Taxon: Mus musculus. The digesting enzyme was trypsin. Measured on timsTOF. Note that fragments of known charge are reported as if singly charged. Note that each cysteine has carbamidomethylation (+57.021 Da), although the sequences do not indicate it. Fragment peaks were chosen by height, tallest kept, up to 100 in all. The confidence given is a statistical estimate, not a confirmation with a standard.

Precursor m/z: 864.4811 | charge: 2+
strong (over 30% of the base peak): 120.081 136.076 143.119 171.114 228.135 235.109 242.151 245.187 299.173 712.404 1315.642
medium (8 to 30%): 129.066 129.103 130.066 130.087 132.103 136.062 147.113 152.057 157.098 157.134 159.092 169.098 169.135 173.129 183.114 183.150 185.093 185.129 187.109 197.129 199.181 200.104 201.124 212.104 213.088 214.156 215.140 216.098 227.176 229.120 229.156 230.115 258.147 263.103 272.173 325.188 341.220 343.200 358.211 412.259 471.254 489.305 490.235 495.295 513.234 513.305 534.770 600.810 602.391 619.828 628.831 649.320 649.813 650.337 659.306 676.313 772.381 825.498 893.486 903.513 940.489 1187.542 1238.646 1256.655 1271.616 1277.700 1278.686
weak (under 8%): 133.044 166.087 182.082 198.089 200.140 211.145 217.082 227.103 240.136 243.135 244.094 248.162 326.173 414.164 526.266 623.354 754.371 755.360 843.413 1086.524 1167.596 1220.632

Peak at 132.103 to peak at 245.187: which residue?
A gap of 113.084 fits leucine or isoleucine (L/I), residue mass 113.084.

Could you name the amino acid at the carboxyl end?
That is leucine or isoleucine (L/I).

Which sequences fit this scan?
AVQLTQALDTNTVGALL, almost certain

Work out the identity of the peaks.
{"b3": 299.173, "internal GAL": 242.151, "y2": 245.187, "a2": 143.119, "b7": 712.404, "b2": 171.114, "internal VGA": 228.135, "b4": 412.259, "b12-H2O": 1238.646, "b5": 513.305, "internal QLT-H2O": 325.188, "internal TVG": 258.147, "b12": 1256.655, "b5-H2O": 495.295, "y2-H2O": 227.176, "y1": 132.103, "internal QLT": 343.200, "internal VQL": 341.220, "internal TVG-H2O": 240.136, "b6-H2O": 623.354}